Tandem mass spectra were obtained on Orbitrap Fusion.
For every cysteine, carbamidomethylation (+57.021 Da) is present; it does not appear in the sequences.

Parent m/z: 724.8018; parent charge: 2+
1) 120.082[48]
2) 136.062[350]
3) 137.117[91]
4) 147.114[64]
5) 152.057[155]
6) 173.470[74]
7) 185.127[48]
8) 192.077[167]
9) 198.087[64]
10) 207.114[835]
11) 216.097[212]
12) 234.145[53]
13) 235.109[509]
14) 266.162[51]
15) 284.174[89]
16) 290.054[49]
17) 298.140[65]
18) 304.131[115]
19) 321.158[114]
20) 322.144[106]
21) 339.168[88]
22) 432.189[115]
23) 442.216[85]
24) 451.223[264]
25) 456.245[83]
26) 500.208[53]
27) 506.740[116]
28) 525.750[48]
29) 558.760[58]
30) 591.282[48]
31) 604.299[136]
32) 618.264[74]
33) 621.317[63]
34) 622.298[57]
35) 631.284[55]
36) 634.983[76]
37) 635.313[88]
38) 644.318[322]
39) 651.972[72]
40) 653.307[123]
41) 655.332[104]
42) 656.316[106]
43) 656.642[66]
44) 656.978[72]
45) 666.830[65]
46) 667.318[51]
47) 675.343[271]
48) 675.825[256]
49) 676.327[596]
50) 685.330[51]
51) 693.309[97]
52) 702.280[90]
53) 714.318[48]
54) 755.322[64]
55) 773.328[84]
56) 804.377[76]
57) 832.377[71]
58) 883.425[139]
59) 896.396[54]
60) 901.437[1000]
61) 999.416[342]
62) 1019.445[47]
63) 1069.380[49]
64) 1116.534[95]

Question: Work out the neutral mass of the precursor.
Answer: 1447.589 Da; that is (m/z − 1.00728) times 2.

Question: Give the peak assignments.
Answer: 147.114 y1 +K; 284.174 y2 +H; 702.280 y6; 773.328 y7 +A; 999.416 y9 +PE; 500.208 y9(2+); 235.109 b2 +SF; 322.144 b3 +S; 676.327 b6 +QPE; 804.377 b8 +AG; 266.162 y2-18; 604.299 y6-98; 675.343 y7-98; 755.322 y7-18; 901.437 y9-98; 451.223 y9-98(2+); 1116.534 y11-98; 558.760 y11-98(2+); 304.131 b3-18; 432.189 b4-18; 207.114 a2; 675.825 parent-98(2+); 198.087 internal SQ-18; 216.097 internal SQ; 298.140 internal PEA; 120.082 F immonium

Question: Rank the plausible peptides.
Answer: SFSQPEAGGS(ph)HHK, 0.99

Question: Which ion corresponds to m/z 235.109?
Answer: You are looking at b2 at m/z 235.109, which corresponds to the first 2 residues (SF), charge 1+.

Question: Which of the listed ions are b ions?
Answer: b2, b3, b6 and b8.